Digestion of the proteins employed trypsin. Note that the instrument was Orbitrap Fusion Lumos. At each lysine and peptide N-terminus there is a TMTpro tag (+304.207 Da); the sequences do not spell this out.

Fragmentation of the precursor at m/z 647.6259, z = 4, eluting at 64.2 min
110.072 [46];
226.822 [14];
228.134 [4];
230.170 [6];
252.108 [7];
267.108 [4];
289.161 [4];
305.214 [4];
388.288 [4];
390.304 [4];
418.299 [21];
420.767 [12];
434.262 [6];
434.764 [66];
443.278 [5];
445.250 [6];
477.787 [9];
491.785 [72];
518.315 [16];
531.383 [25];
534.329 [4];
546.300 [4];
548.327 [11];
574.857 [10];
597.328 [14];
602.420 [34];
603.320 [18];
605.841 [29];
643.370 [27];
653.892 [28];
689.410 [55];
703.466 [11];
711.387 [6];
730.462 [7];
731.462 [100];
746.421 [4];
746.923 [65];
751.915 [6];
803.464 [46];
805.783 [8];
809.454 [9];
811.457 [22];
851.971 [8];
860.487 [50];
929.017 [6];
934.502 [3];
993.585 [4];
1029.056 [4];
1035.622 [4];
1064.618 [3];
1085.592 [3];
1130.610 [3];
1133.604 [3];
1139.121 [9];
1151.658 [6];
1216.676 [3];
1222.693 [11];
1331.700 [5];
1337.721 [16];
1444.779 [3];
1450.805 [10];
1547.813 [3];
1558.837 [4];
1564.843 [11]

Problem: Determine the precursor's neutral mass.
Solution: Applying (m/z − 1.00728) × 4 yields 2586.474 Da.

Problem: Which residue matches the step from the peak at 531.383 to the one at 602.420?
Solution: Observed difference: 71.037. Matching residue: alanine (A). Residue mass: 71.037.

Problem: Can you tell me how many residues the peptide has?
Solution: Peptide length = 20 residues.

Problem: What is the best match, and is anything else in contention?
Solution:
  LLAEHNLDASAIKGTGVGGR, very high, 99%

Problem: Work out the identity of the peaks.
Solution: 289.161 (y3); 445.250 (y5); 546.300 (y6); 603.320 (y7); 1035.622 (y8); 518.315 (y8^2); 574.857 (y9^2); 653.892 (y11^2); 689.410 (y12^2); 746.923 (y13^2); 803.464 (y14^2); 860.487 (y15^2); 929.017 (y16^2); 1029.056 (y18^2); 1085.592 (y19^2); 418.299 (b1); 531.383 (b2); 602.420 (b3); 731.462 (b4); 434.764 (b5^2); 491.785 (b6^2); 548.327 (b7^2); 605.841 (b8^2); 851.971 (y15-17^2); 597.328 (b8-17^2); 711.387 (b11-18^2); 390.304 (a1); 703.466 (a4); 643.370 (p-17^4); 228.134 (NL internal); 252.108 (HN internal); 267.108 (EH internal); 110.072 (imm(H)); 305.214 (tag ion)

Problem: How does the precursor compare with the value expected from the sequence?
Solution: The error is +0.2 ppm, given a calculated m/z of 647.6257.

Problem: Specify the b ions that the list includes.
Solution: b1, b2, b3, b4, b5, b6, b7 and b8.

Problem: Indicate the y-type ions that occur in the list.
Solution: y3, y5, y6, y7, y8, y9, y11, y12, y13, y14, y15, y16, y18 and y19.